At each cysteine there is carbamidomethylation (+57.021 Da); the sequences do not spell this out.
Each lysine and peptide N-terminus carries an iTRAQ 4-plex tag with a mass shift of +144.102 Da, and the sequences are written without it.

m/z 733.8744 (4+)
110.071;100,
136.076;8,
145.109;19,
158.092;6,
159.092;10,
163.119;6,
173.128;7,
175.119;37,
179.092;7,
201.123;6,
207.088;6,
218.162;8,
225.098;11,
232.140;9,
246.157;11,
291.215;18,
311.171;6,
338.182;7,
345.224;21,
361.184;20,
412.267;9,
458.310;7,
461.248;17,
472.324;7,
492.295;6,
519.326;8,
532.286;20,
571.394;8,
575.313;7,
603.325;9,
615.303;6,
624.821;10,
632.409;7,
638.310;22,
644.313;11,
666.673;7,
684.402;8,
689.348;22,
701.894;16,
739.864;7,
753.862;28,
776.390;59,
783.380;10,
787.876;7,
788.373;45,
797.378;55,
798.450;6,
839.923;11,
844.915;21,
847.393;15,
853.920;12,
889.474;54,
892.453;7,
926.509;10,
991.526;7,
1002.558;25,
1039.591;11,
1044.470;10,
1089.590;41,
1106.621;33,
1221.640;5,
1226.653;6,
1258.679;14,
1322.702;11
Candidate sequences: {"STQAAEDKEEESLHSIISNTEAVR": "99%"}
Formula: C116[13C]6H202N34[15N]2O47; Precursor error: +0.7 ppm; Share of listed intensity explained: 66%; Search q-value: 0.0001; Taxon: Mus musculus; Stretches of unproven order: T2-Q3, E6-D7, K8-E9, S18-N19, T20-E21, A22-V23
Annotated peaks:
ion	m/z
immonium H	110.071
y7	776.390
b12^2	797.378
y8	889.474
b12-H2O^2	788.373
y10	1089.590
y1	175.119
b11^2	753.862
y9	1002.558
y3	345.224
b13-H2O^2	844.915
b4	532.286
tag ion	145.109
b3	461.248
b7	847.393
b13^2	853.920
y12-NH3	1322.702
int(HS)	225.098
b15^3	644.313
b9^2	624.821
b5	603.325
b1	232.140
int(SL-CO)	173.128
y5	575.313
int(SLH)	338.182
b14^3	615.303
int(SL)	201.123
y1-NH3	158.092
y11	1226.653
int(HS-H2O)	207.088

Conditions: The sample comes from Mus musculus. Recorded for this sample: material: sperm; itraq mix: Cmtm4 knockout and wild type. enzyme=trypsin. Instrument of acquisition: Q Exactive.